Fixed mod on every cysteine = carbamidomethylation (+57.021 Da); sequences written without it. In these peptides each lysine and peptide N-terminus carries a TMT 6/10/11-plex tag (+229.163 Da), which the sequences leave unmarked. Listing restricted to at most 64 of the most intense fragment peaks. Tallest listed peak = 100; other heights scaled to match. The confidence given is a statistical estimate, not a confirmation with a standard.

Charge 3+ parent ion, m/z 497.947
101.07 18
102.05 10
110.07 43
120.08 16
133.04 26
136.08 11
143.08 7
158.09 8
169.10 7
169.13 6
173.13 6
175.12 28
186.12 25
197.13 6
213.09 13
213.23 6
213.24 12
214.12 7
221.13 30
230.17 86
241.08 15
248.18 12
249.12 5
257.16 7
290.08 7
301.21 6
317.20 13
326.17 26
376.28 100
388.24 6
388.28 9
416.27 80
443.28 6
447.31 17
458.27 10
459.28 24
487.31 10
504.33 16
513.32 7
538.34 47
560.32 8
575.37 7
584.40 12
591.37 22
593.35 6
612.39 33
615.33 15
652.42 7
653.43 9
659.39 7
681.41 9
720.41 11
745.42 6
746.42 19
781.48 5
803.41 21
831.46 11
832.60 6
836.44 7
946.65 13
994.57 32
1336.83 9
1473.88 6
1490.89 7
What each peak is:
- 376.28: y1
- 230.17: whole tag
- 416.27: b2
- 612.39: b4
- 133.04: immonium C(cam)
- 591.37: y3
- 101.07: immonium Q
- 504.33: y2
- 317.20: b1
- 584.40: a4
- 720.41: y4
- 487.31: y2-NH3
- 102.05: immonium E
- 388.28: a2
- 513.32: b3
Suggested sequence: SVPVCESQK (confidence 99%)
Calculated monoisotopic mass: 1490.8169 Da
Matched intensity: 42%
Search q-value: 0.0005
Protein: Chromosome alignment-maintaining phosphoprotein 1 (CHAMP1, Q96JM3)
Protein's organism: Homo sapiens
Residues the ladder does not order: none

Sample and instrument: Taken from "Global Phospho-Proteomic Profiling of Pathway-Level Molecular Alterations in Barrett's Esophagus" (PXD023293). Sample origin: Homo sapiens. Recorded for this sample: material: esophageal biopsy; multiplexed: Barrett's esophagus, paired adjacent normal and non-Barrett's control biopsies. The digesting enzyme was trypsin. Acquired on Q Exactive HF-X. Fragment peaks have been charge-reduced to 1+ wherever their charge could be determined.